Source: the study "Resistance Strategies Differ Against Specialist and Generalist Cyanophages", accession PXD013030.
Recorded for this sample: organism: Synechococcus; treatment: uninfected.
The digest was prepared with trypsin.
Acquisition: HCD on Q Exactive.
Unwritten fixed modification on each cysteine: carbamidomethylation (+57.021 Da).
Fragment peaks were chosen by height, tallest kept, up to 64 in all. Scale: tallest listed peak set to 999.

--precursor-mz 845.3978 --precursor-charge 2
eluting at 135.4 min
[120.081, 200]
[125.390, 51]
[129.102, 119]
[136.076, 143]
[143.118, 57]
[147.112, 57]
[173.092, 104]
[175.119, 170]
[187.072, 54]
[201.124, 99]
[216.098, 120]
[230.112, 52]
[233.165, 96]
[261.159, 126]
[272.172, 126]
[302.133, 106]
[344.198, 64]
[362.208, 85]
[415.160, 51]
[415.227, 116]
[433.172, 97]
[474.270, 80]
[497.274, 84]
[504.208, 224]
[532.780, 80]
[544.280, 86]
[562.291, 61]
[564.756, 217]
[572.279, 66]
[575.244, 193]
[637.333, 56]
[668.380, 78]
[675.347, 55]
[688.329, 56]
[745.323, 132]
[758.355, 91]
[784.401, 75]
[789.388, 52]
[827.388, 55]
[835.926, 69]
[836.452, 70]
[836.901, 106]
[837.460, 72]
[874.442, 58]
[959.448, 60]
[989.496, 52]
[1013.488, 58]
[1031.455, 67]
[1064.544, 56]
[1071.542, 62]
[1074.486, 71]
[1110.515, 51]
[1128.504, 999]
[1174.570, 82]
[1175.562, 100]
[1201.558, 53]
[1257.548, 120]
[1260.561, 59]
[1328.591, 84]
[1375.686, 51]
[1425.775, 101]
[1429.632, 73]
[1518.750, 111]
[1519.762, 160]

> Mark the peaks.
y1 175.119
y2 272.172
y5 572.279
y6 758.355
y9 1031.455
y10 1128.504
y10²⁺ 564.756
y11 1257.548
y12 1328.591
y13 1429.632
b2 261.159
b3 362.208
b5 562.291
b3-H2O 344.198
b5-H2O 544.280
a2 233.165
TA internal 173.092
TAE internal 302.133
imm F 120.081

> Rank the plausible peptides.
LFTAEPGSEWGNEPR
Confidence: confident

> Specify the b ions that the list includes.
b2, b3 and b5.

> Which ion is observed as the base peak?
The annotation at m/z 1128.504 is y10, which stands for the last 10 residues (PGSEWGNEPR), charge 1+.